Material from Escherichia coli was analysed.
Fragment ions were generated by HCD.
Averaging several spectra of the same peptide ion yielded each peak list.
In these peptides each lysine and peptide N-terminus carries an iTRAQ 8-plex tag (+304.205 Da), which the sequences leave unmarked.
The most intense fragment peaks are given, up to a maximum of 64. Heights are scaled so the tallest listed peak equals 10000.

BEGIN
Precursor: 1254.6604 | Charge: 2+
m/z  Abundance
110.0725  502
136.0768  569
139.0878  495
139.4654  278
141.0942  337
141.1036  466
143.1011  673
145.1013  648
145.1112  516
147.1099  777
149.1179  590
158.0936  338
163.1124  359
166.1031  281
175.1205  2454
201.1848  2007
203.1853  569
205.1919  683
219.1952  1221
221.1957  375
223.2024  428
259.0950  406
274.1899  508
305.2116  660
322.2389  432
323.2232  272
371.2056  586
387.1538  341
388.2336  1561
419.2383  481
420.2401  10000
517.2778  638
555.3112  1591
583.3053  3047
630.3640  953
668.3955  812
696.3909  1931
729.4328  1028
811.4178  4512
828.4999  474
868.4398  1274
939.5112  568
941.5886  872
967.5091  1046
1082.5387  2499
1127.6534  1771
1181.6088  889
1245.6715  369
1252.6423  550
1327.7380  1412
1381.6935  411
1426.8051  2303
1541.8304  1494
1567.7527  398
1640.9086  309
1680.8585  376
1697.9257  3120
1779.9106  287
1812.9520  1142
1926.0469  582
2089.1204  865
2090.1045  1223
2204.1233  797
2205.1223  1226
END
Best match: DYLDGVDVAEGELVVLENVR
Probability correct: 0.99
Protein: Phosphoglycerate kinase (pgk, P0A799) | Species: Escherichia coli | Residues whose order the peaks leave open: G11-E12
Labelled peaks: 420.2401 = b1; 811.4178 = b4; 1697.9257 = y16; 583.3053 = b2; 1082.5387 = b7; 175.1205 = y1; 1426.8051 = y13; 696.3909 = b3; 1127.6534 = y10; 555.3112 = a2; 388.2336 = y3; 1541.8304 = y14; 1327.7380 = y12; 868.4398 = b5; 2090.1045 = y19+i; 1812.9520 = y17; 967.5091 = b6; 729.4328 = y6; 630.3640 = y5; 1181.6088 = b8; 941.5886 = y8; 2089.1204 = y19; 668.3955 = a3; 305.2116 = tag ion; 517.2778 = y4; 371.2056 = y3-NH3; 1926.0469 = y18; 136.0768 = immonium Y; 939.5112 = a6; 1252.6423 = b9; 274.1899 = y2; 828.4999 = y7; 1381.6935 = b10; 1567.7527 = b12; 1680.8585 = b13; 1245.6715 = p-H2O²⁺; 387.1538 = int DGVD; 158.0936 = y1-NH3; 1640.9086 = y15; 1779.9106 = b14